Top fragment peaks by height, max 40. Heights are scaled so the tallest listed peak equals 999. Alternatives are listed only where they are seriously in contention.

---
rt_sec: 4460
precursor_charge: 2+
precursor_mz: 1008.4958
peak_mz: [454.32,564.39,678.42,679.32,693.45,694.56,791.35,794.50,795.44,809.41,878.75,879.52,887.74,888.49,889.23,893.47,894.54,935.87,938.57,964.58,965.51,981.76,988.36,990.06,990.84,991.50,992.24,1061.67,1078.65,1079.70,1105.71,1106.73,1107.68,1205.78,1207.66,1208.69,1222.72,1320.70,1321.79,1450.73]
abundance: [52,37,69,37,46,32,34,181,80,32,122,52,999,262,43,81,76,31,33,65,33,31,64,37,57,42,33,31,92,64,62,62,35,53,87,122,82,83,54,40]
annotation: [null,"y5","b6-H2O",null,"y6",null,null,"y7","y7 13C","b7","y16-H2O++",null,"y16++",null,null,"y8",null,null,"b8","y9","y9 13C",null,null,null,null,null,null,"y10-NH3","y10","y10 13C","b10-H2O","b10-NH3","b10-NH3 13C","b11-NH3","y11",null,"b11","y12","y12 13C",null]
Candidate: ELPLNEIENAVTEENSSK
Chance of being right: 99%
Chemical formula: C84H138N22O35
Monoisotopic mass: 2014.9695 Da
Precursor mass error: +3.7 ppm
Backbone bonds with an ion: 9 of 17
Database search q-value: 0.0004
Residues the ladder does not order: E1-L2, P3-E6, E14-K18

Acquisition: The sample was obtained from Clostridioides difficile 050-P50-2011. The peptides come from proteins digested with trypsin. Mass spectrometer LTQ Orbitrap Elite, fragmentation CID. Fragment masses are of low resolution, good to about 0.5 m/z.